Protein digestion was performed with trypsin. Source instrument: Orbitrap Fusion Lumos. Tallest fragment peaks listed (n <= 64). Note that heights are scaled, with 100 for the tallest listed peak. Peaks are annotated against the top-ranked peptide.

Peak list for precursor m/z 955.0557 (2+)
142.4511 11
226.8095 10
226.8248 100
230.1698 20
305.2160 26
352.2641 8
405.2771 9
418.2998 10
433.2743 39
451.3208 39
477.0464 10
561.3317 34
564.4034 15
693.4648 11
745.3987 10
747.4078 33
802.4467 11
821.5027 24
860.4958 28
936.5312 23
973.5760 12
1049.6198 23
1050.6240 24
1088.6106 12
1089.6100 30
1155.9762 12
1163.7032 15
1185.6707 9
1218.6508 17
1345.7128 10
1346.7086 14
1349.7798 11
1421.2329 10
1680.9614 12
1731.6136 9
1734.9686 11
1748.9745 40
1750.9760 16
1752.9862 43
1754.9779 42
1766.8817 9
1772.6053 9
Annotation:
  451.3208 y(1)
  564.4034 y(2)
  821.5027 y(4)
  936.5312 y(5)
  1049.6198 y(6)
  433.2743 b(1)
  561.3317 b(2)
  747.4078 b(3)
  860.4958 b(4)
  973.5760 b(5)
  1088.6106 b(6)
  1345.7128 b(8)
  405.2771 a(1)
  305.2160 intact tag
  1050.6240 y(6) iso1
  1346.7086 b(8) iso1
Shortlist:
- [+304.2071]-QQWLLDEQLK[+304.2071] (prob. 0.99)
Molecular formula: C75[13C]14H143N17[15N]4O24 | Mass error: +0.1 ppm | Intensity explained: 42% | Bond coverage: 8 of 9 | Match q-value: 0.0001